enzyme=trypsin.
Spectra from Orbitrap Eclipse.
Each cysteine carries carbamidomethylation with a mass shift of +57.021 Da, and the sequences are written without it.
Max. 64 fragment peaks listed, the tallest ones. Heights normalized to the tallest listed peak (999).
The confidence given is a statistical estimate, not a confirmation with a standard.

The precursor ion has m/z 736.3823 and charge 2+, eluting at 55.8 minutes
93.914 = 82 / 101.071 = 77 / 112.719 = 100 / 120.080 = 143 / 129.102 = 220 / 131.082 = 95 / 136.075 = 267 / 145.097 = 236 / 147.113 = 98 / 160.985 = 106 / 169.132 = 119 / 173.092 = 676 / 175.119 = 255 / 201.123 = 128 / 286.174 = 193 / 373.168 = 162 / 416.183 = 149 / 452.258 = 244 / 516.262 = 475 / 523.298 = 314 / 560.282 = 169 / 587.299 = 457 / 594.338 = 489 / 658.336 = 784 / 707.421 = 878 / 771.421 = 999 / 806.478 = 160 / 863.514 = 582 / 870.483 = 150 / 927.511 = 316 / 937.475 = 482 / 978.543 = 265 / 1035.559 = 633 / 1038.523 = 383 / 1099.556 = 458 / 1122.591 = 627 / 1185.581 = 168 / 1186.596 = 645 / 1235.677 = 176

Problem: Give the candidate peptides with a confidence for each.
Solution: {"TALSGDGVLAAPM(ox)PR": 0.99}

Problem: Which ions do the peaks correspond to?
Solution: 145.097 is a2; 173.092 is b2; 175.119 is y1; 201.123 is internal-LS; 286.174 is b3; 516.262 is y4; 523.298 is y5-CH4SO; 587.299 is y5; 594.338 is y6-CH4SO; 658.336 is y6; 707.421 is y7-CH4SO; 771.421 is y7; 863.514 is y9-CH4SO; 870.483 is y8; 927.511 is y9; 978.543 is y10-CH4SO; 1035.559 is b12-H2O; 1099.556 is y11; 1122.591 is y12-CH4SO; 1186.596 is y12; 1235.677 is y13-CH4SO

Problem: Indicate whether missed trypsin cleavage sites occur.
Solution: Count: 0.